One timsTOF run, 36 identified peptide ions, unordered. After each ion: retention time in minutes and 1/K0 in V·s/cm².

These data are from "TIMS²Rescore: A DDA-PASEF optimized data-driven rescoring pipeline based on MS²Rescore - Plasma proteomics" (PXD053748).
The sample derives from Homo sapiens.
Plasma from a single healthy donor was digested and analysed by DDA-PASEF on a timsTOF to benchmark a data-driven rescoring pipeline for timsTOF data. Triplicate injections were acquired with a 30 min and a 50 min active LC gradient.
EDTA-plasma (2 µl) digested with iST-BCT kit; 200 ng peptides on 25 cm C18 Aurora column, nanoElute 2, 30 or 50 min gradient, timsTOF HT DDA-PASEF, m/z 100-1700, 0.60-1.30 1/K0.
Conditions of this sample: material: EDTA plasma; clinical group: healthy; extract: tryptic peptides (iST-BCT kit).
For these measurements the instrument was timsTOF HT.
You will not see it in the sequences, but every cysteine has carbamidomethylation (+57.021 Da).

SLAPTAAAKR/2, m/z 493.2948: 10.5 min, 1/K0 0.830
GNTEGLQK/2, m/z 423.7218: 8.1 min, 1/K0 0.753
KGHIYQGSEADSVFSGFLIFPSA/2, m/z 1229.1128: 32.7 min, 1/K0 1.255
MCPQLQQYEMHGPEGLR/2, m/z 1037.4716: 23.2 min, 1/K0 1.200
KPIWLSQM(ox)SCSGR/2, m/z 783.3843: 18.2 min, 1/K0 0.996
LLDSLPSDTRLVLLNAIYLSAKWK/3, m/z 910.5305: 33.1 min, 1/K0 1.180
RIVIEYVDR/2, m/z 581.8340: 19.9 min, 1/K0 0.907
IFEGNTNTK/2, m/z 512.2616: 11.9 min, 1/K0 0.836
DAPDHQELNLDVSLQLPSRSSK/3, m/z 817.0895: 26.8 min, 1/K0 1.054
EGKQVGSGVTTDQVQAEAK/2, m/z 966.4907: 13.8 min, 1/K0 1.126
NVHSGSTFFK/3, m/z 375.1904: 15.6 min, 1/K0 0.714
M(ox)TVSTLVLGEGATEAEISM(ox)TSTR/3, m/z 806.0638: 27.3 min, 1/K0 1.046
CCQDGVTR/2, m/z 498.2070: 7.6 min, 1/K0 0.815
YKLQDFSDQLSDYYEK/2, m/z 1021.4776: 26.9 min, 1/K0 1.160
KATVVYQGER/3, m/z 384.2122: 10.5 min, 1/K0 0.698
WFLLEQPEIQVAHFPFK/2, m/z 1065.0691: 32.5 min, 1/K0 1.251
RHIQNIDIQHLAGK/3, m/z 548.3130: 17.4 min, 1/K0 0.831
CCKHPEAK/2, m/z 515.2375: 3.3 min, 1/K0 0.811
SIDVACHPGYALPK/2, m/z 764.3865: 20.8 min, 1/K0 1.037
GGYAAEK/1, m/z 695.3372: 6.5 min, 1/K0 1.080
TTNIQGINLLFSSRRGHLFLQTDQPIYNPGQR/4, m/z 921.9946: 30.3 min, 1/K0 0.989
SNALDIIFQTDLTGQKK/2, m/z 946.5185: 31.3 min, 1/K0 1.194
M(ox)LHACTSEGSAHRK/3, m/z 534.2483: 6.4 min, 1/K0 0.830
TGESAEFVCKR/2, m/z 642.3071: 12.7 min, 1/K0 0.949
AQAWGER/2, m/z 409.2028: 11.6 min, 1/K0 0.747
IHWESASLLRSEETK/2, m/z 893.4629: 21.3 min, 1/K0 1.151
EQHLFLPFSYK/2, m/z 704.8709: 29.0 min, 1/K0 0.985
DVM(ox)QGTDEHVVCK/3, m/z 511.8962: 11.6 min, 1/K0 0.791
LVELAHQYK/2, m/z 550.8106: 15.7 min, 1/K0 0.888
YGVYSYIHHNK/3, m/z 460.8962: 15.9 min, 1/K0 0.755
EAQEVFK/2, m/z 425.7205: 13.6 min, 1/K0 0.758
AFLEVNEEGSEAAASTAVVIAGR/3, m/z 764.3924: 29.5 min, 1/K0 1.047
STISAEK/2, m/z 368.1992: 8.1 min, 1/K0 0.693
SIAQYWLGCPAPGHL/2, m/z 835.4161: 31.2 min, 1/K0 1.064
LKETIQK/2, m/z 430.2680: 9.1 min, 1/K0 0.764
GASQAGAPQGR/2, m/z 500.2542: 7.1 min, 1/K0 0.803